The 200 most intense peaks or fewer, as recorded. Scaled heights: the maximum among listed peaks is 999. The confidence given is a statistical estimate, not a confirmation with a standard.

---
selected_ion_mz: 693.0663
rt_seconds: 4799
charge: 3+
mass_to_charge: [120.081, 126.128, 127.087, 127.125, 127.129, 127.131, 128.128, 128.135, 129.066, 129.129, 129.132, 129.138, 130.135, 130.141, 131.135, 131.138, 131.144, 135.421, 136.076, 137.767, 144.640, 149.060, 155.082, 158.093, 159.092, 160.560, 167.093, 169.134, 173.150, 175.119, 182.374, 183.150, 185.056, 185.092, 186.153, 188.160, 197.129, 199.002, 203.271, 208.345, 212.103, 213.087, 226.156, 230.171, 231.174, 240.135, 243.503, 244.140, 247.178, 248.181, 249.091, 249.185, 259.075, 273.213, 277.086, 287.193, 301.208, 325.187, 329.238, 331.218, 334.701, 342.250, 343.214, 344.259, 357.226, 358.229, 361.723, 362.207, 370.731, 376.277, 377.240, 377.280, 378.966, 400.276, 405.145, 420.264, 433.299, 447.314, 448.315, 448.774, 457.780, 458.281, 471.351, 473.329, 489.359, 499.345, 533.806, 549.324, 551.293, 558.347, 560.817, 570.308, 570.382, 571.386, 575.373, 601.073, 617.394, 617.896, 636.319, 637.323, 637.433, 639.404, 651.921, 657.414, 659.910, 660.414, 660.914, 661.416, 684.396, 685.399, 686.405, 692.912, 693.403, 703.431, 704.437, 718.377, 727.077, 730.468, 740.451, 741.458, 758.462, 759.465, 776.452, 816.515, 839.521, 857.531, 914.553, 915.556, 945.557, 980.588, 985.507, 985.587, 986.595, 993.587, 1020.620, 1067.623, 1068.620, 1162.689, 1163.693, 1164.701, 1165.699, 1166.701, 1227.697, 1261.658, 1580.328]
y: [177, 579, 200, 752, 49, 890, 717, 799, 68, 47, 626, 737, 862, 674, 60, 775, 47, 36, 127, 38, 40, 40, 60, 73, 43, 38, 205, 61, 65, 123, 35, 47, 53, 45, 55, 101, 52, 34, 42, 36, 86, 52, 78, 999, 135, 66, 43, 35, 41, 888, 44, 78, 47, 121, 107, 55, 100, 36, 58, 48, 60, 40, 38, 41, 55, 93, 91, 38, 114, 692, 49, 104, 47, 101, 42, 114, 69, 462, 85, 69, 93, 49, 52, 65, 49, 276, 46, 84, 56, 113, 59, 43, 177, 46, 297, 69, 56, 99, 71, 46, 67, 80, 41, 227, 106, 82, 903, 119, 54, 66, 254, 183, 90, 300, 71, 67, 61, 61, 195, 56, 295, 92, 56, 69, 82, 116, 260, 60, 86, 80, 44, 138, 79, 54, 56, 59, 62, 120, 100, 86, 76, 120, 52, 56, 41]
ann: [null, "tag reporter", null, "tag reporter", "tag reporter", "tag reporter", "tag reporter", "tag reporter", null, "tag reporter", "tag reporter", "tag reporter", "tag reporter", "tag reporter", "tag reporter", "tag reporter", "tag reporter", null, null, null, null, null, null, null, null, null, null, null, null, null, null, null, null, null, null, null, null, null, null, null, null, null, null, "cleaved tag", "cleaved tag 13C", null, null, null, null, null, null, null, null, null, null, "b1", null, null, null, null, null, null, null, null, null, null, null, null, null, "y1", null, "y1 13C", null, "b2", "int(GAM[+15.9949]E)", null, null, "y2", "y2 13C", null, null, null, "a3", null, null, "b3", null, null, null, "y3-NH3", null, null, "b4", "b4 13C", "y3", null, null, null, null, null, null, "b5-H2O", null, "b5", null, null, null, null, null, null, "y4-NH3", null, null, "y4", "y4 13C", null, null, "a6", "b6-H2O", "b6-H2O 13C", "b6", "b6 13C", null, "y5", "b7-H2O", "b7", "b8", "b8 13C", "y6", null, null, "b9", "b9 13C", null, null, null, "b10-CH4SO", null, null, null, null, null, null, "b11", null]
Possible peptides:
  [+229.1629]-GLVASTVGAM[+15.9949]EIQQAK[+229.1629]	very high, 99%
Chemical formula: C84[13C]8H159N21[15N]2O28S | Monoisotopic mass: 2076.1655 Da | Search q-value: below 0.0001 | Source protein: Rho guanine nucleotide exchange factor 10 (Arhgef10, Q8C033) | Protein positions: 300-315 | Measured neutral mass: 2076.177 Da

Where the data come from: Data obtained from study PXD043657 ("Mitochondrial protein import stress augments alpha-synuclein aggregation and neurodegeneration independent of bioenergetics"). Sampled organism(s): Mus musculus. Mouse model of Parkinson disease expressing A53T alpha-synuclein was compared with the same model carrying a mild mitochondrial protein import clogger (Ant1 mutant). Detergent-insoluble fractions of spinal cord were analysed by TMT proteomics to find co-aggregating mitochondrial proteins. Conditions of this sample: material: spinal cord, Triton X-100 insoluble fraction; extract: 0.5% Triton X-100 insoluble fraction. For digestion, trypsin was used. Acquired on Orbitrap Fusion Lumos.